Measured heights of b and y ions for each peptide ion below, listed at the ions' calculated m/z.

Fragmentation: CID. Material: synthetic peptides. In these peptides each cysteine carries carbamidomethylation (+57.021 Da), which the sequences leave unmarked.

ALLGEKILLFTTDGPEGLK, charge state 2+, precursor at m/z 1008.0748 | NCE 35
298.21 1 b3
317.22 5 y3
355.23 1 b4
459.23 1 y9²⁺
484.28 10 b5
543.31 7 y5
600.34 94 y6
612.37 13 b6
708.41 6 b13²⁺
715.36 13 y7
725.46 56 b7
766.44 14 y14²⁺
785.45 1 b15²⁺
816.41 23 y8
830.96 2 y15²⁺
838.54 44 b8
859.47 9 y16²⁺
878.48 3 b17²⁺
916.01 8 y17²⁺
917.46 63 y9
935.02 7 b18²⁺
951.62 64 b9
972.56 3 y18²⁺
1064.53 100 y10
1098.69 40 b10
1177.61 74 y11
1199.74 14 b11
1290.69 88 y12
1300.79 7 b12
1403.78 48 y13
1415.81 69 b13
1472.84 5 b14
1531.87 11 y14
1660.92 1 y15
1698.93 7 b16
1717.94 5 y16
1755.95 2 b17
1869.04 3 b18

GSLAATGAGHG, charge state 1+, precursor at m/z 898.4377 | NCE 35
270.12 2 y3
341.16 7 y4
398.18 14 y5
499.23 28 y6
558.29 2 b7
570.26 25 y7
629.33 4 b8
641.30 16 y8
686.35 5 b9
754.38 7 y9
823.41 100 b10
841.42 2 y10

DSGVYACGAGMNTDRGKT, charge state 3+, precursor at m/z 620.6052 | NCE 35
260.09 2 b3
359.16 7 b4
490.23 1 y9²⁺
522.22 3 b5
554.26 3 y11²⁺
576.31 1 y5
593.26 1 b6
634.28 6 y12²⁺
669.80 12 y13²⁺
751.33 100 y14²⁺
753.29 2 b7
800.86 4 y15²⁺
810.31 4 b8
829.37 25 y16²⁺

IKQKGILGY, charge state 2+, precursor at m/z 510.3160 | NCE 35
182.08 22 y1
239.10 41 y2
242.19 29 b2
325.70 1 y6²⁺
334.73 4 b6²⁺
352.19 24 y3
370.24 19 b3
391.27 42 b7²⁺
419.78 27 b8²⁺
453.77 100 y8²⁺
465.27 1 y4
498.34 22 b4
522.29 7 y5
555.36 5 b5
650.39 29 y6
668.45 44 b6
778.45 95 y7
781.53 55 b7
838.55 15 b8
906.54 6 y8